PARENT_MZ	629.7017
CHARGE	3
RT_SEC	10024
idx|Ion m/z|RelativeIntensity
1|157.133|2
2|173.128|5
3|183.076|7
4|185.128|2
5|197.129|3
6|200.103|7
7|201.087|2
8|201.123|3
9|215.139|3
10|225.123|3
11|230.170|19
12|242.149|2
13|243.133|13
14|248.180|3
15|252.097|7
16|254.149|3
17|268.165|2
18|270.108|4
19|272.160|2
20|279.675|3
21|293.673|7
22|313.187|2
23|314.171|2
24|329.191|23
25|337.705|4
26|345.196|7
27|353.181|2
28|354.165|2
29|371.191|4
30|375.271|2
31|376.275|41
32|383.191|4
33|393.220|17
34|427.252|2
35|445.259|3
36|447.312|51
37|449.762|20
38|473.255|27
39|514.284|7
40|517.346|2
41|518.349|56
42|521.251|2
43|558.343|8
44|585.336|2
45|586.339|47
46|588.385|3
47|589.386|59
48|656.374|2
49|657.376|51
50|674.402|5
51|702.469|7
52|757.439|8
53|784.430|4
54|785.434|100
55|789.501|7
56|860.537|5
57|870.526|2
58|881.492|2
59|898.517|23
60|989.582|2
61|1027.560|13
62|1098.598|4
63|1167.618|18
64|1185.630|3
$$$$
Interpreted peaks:
- 376.275: y(1)
- 447.312: y(2)
- 518.349: y(3)
- 589.386: y(4)
- 702.469: y(5)
- 789.501: y(6)
- 860.537: y(7)
- 989.582: y(8)
- 345.196: b(1)
- 473.255: b(2)
- 586.339: b(3)
- 657.376: b(4)
- 785.434: b(5)
- 898.517: b(6)
- 1027.560: b(7)
- 1098.598: b(8)
- 1185.630: b(9)
- 881.492: b(6)-NH3
- 1167.618: b(9)-H2O
- 445.259: a(2)
- 558.343: a(3)
- 757.439: a(5)
- 870.526: a(6)
- 157.133: internal IA-CO
- 173.128: internal SL-CO
- 183.076: internal EA-H2O
- 185.128: internal IA
- 200.103: internal AQ
- 201.087: internal EA
- 201.123: internal SL
- 215.139: internal LE-CO
- 225.123: internal LE-H2O
- 242.149: internal QI
- 243.133: internal LE
- 254.149: internal ASL-H2O
- 272.160: internal ASL
- 313.187: internal QIA
- 314.171: internal LEA
- 353.181: internal QLE-H2O
- 371.191: internal QLE
- 230.170: intact tag
What it could be:
- (tmt)-DQIAQLEASLAAAK(tmt): 99%
Modifications: a TMT 6/10/11-plex tag on the N-terminus and a TMT 6/10/11-plex tag on K14
Precursor error: -2.4 ppm
Residues the ladder does not order: none

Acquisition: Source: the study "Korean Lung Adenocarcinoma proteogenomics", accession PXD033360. The sample comes from Homo sapiens. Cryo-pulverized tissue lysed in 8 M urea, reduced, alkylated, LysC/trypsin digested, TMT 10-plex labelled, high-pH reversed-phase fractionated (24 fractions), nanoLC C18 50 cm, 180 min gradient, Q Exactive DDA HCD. Recorded for this sample: material: lung tissue; clinical group: never-smoker lung adenocarcinoma without EGFR or ALK alteration; extract: tryptic peptides, high-pH reversed-phase fraction, global proteome; fraction: 21. The peptides come from proteins digested with trypsin. The mass spectrometer used was Q Exactive, with HCD as the fragmentation method.